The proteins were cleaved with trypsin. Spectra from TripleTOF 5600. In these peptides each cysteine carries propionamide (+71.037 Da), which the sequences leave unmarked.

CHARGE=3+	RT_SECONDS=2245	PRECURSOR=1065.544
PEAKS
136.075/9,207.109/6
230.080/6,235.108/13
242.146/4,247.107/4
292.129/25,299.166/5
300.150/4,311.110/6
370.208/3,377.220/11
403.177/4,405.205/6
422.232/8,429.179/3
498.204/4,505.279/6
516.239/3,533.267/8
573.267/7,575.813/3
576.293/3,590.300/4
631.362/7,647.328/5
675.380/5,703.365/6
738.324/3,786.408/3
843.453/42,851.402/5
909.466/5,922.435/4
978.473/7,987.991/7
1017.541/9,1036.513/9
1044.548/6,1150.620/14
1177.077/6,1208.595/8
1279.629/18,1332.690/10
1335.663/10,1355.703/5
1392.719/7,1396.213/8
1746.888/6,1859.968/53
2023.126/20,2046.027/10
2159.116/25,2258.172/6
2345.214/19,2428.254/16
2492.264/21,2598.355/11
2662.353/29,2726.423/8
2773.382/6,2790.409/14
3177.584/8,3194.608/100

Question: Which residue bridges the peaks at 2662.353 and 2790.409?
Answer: A gap of 128.056 fits glutamine (Q), residue mass 128.059.

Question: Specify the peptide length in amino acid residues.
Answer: The peptide has 29 residues.

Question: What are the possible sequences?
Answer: YAGLQGLM(+15.99)SVLADIRPNNDLGHPVCANLR
Confidence: confident
Lower-ranked matches: none in contention

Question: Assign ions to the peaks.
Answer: y5 647.328, y7 843.453, y7++ 422.232, y10 1150.620, y10++ 575.813, y15 1746.888, y16 1859.968, y17++ 987.991, y18 2046.027, y19 2159.116, y20 2258.172, y21 2345.214, y22 2492.264, y24 2662.353, y25 2790.409, b2 235.108, b3 292.129, b5 533.267, b6 590.300, b10 1036.513, b13 1335.663, y22-CH4SO 2428.254, y24-CH4SO 2598.355, y25-CH4SO 2726.423, y25-NH3 2773.382, b5-NH3 516.239, b6-NH3 573.267, a2 207.109, a5 505.279, parent 3194.608, int(AGLQ) 370.208, Y immonium 136.075

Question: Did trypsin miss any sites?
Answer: Zero.

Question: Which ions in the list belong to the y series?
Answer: y5, y7, y10, y15, y16, y17, y18, y19, y20, y21, y22, y24 and y25.